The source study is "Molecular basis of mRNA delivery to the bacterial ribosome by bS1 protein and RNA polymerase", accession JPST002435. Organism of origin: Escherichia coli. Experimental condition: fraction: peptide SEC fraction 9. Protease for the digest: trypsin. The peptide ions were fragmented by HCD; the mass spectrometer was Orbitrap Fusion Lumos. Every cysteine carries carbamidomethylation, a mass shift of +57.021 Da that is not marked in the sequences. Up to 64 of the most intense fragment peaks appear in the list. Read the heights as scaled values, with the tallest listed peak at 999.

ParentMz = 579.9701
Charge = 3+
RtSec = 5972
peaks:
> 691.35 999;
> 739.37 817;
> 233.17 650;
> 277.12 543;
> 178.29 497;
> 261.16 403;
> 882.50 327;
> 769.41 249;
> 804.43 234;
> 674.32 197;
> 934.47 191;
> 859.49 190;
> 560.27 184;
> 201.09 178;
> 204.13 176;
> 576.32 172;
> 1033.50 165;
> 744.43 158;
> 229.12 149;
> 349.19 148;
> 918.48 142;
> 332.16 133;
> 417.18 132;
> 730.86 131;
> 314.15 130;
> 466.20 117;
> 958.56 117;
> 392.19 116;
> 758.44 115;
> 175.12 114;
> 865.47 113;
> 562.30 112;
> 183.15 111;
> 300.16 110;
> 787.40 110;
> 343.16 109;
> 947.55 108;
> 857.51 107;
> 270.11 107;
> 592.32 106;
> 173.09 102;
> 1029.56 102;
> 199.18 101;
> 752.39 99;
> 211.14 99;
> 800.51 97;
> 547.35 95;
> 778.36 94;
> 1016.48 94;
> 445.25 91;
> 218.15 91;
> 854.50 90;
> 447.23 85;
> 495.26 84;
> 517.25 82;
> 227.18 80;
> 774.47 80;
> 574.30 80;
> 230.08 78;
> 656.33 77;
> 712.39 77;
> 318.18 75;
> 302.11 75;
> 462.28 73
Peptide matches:
* FLPSFIDNIDNLMAK 99%
Calculated monoisotopic mass: 1736.8807 Da
Species: Escherichia coli
Observed mass: 1736.888 Da
Order not fixed by the main ion series: F1-L2, P3-S4, A14-K15
Peak labels:
- internal LP-CO, 183.15
- internal LP, 211.14
- y(2)+, 218.15
- internal ID, 229.12
- internal DN, 230.08
- a(2)+, 233.17
- b(2)+, 261.16
- y(3)-NH3+, 332.16
- internal IDN, 343.16
- y(3)+, 349.19
- b(4)+, 445.25
- y(4)+, 462.28
- y(9)++, 517.25
- internal PSFID, 560.27
- b(5)-H2O+, 574.30
- y(5)+, 576.32
- b(5)+, 592.32
- y(6)-NH3+, 674.32
- y(6)+, 691.35
- y(13)-NH3++, 730.86
- y(13)++, 739.37
- y(7)-NH3+, 787.40
- y(7)+, 804.43
- y(8)+, 918.48
- b(8)+, 934.47
- y(9)-NH3+, 1016.48
- y(9)+, 1033.50